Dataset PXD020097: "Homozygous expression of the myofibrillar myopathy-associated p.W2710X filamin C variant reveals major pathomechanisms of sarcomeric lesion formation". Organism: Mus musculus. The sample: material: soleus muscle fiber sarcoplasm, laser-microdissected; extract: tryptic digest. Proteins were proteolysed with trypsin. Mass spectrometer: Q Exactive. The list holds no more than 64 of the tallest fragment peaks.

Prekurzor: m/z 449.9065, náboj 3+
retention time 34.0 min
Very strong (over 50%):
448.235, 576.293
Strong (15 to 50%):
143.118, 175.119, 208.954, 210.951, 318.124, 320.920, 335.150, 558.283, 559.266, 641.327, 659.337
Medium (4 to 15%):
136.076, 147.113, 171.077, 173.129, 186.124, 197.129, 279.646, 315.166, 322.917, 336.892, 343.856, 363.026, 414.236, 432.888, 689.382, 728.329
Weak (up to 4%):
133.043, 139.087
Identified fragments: 175.119 (y(1)); 335.150 (y(2)); 448.235 (y(3)); 576.293 (y(4)); 689.382 (y(5)); 186.124 (b(1)); 315.166 (b(2)); 414.236 (b(3)); 659.337 (b(6)); 318.124 (y(2)-NH3); 558.283 (y(4)-H2O); 559.266 (y(4)-NH3); 641.327 (b(6)-H2O); 133.043 (immonium C(cam))
Best hit: [+57.0215]-KEVTGSIQLC[+57.0215]R
ID confidence: 85%
Modified residues: carbamidomethylation on the N-terminus and carbamidomethylation on C10; Molecular formula: C55H98N18O19S; Monoisotopic mass: 1346.6976 Da; Mass error: +0.0 ppm; Protein match: Sarcoplasmic/endoplasmic reticulum calcium ATPase 1 (Atp2a1, Q8R429); Location: 605-615; Protein's organism: Mus musculus; Precursor neutral mass: 1346.698 Da